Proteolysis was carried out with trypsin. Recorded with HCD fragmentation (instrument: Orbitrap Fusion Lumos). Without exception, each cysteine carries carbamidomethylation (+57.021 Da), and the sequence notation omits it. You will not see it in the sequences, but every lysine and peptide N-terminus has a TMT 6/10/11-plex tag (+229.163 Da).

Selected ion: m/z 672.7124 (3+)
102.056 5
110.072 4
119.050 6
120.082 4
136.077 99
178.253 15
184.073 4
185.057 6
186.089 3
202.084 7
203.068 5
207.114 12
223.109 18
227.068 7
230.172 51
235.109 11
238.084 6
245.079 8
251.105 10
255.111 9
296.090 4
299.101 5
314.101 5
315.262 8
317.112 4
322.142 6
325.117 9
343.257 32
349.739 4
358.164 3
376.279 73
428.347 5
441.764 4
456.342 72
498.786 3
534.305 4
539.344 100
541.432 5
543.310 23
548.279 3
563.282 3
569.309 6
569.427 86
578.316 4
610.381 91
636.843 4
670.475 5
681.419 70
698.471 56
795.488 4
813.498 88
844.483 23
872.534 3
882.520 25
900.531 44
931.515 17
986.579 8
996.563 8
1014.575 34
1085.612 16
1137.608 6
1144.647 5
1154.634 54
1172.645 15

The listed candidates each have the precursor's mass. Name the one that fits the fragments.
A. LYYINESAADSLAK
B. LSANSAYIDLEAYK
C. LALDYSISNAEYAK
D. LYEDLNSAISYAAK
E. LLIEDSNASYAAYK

The answer is LLIEDSNASYAAYK, option E. Per candidate, the matched b and y ions number 2 for A, 4 for B, 3 for C, 3 for D and 15 for E.

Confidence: 0.99
Peak assignments:
102.06 → immonium E
136.08 → immonium Y
184.07 → internal-SN-H2O
185.06 → internal-DS-H2O
186.09 → internal-NA
202.08 → internal-SN
203.07 → internal-DS
207.11 → internal-YA-CO
223.11 → internal-SY-CO
227.07 → internal-ED-H2O
230.17 → tag ion
235.11 → internal-YA
245.08 → internal-ED
251.11 → internal-SY
299.10 → internal-DSN-H2O
315.26 → a1
317.11 → internal-DSN
322.14 → internal-ASY
343.26 → b1
358.16 → internal-IED
376.28 → y1
428.35 → a2
456.34 → b2
539.34 → y2
541.43 → a3
569.43 → b3
610.38 → y3
670.48 → a4
681.42 → y4
698.47 → b4
795.49 → b5-H2O
813.50 → b5
844.48 → y5
872.53 → a6
882.52 → b6-H2O
900.53 → b6
931.52 → y6
986.58 → a7
996.56 → b7-H2O
1014.58 → b7
1085.61 → b8
1144.65 → a9
1154.63 → b9-H2O
1172.65 → b9